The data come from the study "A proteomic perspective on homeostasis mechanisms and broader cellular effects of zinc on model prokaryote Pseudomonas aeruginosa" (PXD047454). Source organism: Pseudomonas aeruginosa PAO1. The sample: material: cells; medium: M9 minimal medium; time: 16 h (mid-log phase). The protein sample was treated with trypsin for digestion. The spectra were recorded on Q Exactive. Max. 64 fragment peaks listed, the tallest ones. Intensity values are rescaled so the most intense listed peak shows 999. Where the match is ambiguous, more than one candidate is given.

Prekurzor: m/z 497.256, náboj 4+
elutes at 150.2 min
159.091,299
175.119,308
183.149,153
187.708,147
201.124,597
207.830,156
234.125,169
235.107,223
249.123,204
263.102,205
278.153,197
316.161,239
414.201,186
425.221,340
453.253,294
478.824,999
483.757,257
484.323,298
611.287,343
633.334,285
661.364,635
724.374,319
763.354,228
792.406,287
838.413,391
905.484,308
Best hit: VKENSYADIKNLADFMK 90%
Explained intensity: 29%
Bond coverage: 7 of 16
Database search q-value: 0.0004
Protein match: Outer membrane porin F (oprF, P13794)
Location: 251-267
Organism: Pseudomonas aeruginosa
Observed mass: 1984.995 Da
Order taken from the database: V1-Y6, A7-I9, A13-D14, M16-K17
Fragment assignments: 278.15 (y2), 414.20 (NLAD internal), 425.22 (y3), 483.76 (y8²⁺), 611.29 (y5), 633.33 (y11²⁺), 724.37 (y6), 838.41 (y7)